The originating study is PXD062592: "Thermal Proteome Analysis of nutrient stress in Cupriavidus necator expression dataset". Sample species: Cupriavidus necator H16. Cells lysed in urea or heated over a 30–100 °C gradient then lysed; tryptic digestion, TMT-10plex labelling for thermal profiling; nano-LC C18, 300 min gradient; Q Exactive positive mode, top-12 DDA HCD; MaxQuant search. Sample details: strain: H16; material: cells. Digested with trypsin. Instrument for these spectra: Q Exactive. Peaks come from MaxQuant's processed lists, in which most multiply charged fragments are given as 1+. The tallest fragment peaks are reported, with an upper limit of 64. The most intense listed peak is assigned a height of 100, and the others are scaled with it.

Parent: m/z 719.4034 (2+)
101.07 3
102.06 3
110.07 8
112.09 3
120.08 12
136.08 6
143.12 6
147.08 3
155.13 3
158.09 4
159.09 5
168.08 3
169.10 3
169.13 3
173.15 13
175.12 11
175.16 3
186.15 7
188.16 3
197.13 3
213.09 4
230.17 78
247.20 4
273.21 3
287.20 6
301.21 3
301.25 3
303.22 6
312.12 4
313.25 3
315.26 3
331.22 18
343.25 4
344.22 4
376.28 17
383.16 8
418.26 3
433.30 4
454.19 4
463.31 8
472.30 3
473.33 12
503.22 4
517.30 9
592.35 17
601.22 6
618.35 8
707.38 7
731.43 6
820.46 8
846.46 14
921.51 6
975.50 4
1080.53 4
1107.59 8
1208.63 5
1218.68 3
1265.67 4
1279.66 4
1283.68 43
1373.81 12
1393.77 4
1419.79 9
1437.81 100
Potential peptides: {"(+229.16)-TWTLDESK(+229.16)": "99%"}
Modifications: a TMT 6/10/11-plex tag on the N-terminus and a TMT 6/10/11-plex tag on K8
Calculated monoisotopic mass: 1436.7917 Da
Precursor mass error: +0.4 ppm
Backbone bonds with an ion: 7 of 7
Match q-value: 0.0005
Neutral mass: 1436.792 Da
Matched peaks: Imm-E 102.06 | Imm-W 159.09 | intact tag 230.17 | a1 303.22 | b1 331.22 | y1 376.28 | y2 463.31 | b2 517.30 | y3 592.35 | b3 618.35 | y4 707.38 | b4 731.43 | y5 820.46 | b5 846.46 | y6 921.51 | b6 975.50 | y7 1107.59 | precursor 1437.81